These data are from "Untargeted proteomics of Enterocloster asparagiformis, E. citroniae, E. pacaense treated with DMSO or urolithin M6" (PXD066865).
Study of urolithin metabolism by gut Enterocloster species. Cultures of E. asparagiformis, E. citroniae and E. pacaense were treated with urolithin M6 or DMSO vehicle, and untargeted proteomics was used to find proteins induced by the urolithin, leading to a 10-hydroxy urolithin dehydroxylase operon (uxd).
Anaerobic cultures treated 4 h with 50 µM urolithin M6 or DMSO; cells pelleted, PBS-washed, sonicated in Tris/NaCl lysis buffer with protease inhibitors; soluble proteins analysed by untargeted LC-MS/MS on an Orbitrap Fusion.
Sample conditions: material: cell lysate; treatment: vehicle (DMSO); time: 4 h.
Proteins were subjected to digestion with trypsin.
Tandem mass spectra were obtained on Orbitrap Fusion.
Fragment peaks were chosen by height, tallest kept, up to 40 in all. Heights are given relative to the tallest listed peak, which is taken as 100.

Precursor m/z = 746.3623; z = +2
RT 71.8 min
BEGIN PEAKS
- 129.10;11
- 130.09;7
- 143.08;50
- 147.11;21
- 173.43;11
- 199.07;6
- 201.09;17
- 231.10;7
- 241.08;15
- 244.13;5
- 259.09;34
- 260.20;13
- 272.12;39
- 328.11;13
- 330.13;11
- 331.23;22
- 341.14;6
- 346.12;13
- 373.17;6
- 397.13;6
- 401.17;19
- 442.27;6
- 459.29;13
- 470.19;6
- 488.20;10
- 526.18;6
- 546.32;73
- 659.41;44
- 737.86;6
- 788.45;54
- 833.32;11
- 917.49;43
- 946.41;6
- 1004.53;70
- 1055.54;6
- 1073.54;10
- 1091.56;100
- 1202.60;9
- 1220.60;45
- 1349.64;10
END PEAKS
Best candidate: AAEESSEEISQALK
Confidence: very high
Could also be: none
PTMs: none | Chemical formula: C61H102N16O27 | Precursor error: +0.0 ppm | Intensity explained: 94%
Assigned peaks:
  129.10 y1-H2O
  130.09 y1-NH3
  143.08 b2
  147.11 y1
  201.09 int. AE
  231.10 int. EE-CO
  241.08 int. EE-H2O
  244.13 a3
  259.09 int. EE
  260.20 y2
  272.12 b3
  328.11 int. EES-H2O
  330.13 int. AEE
  331.23 y3
  346.12 int. EES
  373.17 a4
  401.17 b4
  442.27 y4-NH3
  459.29 y4
  470.19 b5-H2O
  488.20 b5
  546.32 y5
  659.41 y6
  788.45 y7
  833.32 b8
  917.49 y8
  1004.53 y9
  1073.54 y10-H2O
  1091.56 y10
  1202.60 y11-H2O
  1220.60 y11
  1349.64 y12